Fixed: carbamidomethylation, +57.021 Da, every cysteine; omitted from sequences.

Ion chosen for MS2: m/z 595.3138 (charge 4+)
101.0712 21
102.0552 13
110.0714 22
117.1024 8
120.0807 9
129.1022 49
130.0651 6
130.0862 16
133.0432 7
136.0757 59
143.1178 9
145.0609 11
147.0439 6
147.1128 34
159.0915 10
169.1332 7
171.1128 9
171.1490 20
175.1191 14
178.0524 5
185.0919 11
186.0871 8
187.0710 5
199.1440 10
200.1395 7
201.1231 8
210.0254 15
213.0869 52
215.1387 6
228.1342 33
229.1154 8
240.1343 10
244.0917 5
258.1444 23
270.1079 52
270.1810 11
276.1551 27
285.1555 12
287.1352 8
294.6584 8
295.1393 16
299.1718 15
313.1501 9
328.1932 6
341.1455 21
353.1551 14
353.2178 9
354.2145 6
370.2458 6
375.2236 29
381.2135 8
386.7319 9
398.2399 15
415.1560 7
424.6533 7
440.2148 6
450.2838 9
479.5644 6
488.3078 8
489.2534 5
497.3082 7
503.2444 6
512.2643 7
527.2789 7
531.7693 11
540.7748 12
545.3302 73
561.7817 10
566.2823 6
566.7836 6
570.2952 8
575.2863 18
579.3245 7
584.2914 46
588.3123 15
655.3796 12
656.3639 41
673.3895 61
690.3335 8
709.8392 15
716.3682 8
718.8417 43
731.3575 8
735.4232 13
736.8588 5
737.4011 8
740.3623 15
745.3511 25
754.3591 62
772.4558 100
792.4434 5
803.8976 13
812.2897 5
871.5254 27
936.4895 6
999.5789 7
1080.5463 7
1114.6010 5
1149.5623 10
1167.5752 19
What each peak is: 147.11: y1, 276.16: y2, 375.22: y3, 488.31: y4, 545.33: y5, 673.39: y6, 772.46: y7, 386.73: y7²⁺, 871.53: y8, 999.58: y10, 1114.60: y11, 200.14: b2, 450.28: b4, 579.32: b5, 792.44: b8, 936.49: b10, 512.26: b11²⁺, 1080.55: b12, 540.77: b12²⁺, 1167.58: b13, 584.29: b13²⁺, 690.33: b15²⁺, 718.84: b16²⁺, 479.56: b16³⁺, 754.36: b17²⁺, 503.24: b17³⁺, 803.90: b18²⁺, 129.10: y1-H2O, 130.09: y1-NH3, 258.14: y2-H2O, 655.38: y6-H2O, 656.36: y6-NH3, 328.19: y6-H2O²⁺, 531.77: b12-H2O²⁺, 1149.56: b13-H2O, 575.29: b13-H2O²⁺, 709.84: b16-H2O²⁺, 745.35: b17-H2O²⁺, 143.12: AV-CO internal, 145.06: GS internal, 171.11: AV internal, 171.15: VV-CO internal, 185.09: SP internal, 186.09: QG internal, 187.07: EG internal, 199.14: VV internal, 213.09: PD internal, 228.13: VQ internal, 244.09: DGA internal, 270.11: PDG internal, 270.18: AVV internal, 285.16: VQG internal, 299.17: QGL internal, 341.15: PDGA internal, 398.24: AVVQ internal, 440.21: PDGAV internal, 101.07: Q immonium, 102.06: E immonium, 110.07: H immonium
What it could be:
1. KALHEGVGSGSGSPDGAVVQGLVEK, 99%
Mods: none
Chemical formula: C101H168N30O36
Monoisotopic mass: 2377.2238 Da
Bond coverage: 19 of 24
Source protein: Laminin subunit gamma-2 (LAMC2, Q13753)
Protein's organism: Homo sapiens
Order not shown by the fragments: K1-A2, L3-H4, G6-G8, S9-G10

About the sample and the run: Derived from Homo sapiens. Protein cleavage by trypsin. Fragmentation type: HCD.